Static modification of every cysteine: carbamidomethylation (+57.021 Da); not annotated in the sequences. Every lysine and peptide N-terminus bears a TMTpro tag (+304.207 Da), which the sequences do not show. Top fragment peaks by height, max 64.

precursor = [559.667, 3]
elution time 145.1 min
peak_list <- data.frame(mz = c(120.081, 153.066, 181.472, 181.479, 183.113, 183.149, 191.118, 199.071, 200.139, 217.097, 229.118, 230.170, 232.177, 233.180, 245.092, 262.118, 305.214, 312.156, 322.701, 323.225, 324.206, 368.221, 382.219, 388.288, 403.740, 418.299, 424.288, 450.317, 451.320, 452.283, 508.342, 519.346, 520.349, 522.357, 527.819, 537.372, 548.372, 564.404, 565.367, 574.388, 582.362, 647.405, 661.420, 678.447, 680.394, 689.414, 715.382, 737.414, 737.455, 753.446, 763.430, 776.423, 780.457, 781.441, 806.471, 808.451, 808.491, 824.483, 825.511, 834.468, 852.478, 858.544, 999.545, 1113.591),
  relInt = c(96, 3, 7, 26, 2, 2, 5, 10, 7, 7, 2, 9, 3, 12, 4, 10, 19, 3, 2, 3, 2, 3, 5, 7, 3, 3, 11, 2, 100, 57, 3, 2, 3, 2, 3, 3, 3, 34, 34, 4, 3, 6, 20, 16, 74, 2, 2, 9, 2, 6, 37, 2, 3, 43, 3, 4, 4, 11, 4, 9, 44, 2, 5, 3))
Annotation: 120.081 is Imm-F | 229.118 is LD internal | 262.118 is FN internal | 305.214 is intact tag | 424.288 is a1 | 451.320 is y1 | 452.283 is b1 | 537.372 is a2 | 564.404 is y2 | 565.367 is b2 | 661.420 is y3-NH3 | 678.447 is y3 | 680.394 is b3 | 753.446 is a4 | 763.430 is b4-H2O | 781.441 is b4 | 808.491 is y4-NH3 | 824.483 is a5 | 825.511 is y4 | 834.468 is b5-H2O | 852.478 is b5 | 999.545 is b6 | 1113.591 is b7
First choice: FLDTAFNLK (very high)
Bonds covered: 8 of 8
Protein match: 2-oxoglutarate dehydrogenase-like, mitochondrial (Ogdhl, E9Q7L0)
Taxon: Mus musculus

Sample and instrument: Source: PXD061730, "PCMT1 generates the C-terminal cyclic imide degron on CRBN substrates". Species in the dataset: Homo sapiens and Mus musculus. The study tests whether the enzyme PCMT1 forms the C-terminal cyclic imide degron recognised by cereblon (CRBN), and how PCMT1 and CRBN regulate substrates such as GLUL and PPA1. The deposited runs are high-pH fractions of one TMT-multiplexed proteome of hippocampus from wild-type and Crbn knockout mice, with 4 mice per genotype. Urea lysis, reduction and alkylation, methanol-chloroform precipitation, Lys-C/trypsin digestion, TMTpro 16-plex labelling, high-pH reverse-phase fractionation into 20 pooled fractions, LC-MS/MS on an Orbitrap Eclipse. Sample details: run type: fraction series; material: hippocampus; tmt channels: wild type and Crbn knockout mice (4 each); fraction: 7. Digestion: trypsin. Spectra were recorded on Orbitrap Eclipse using HCD fragmentation.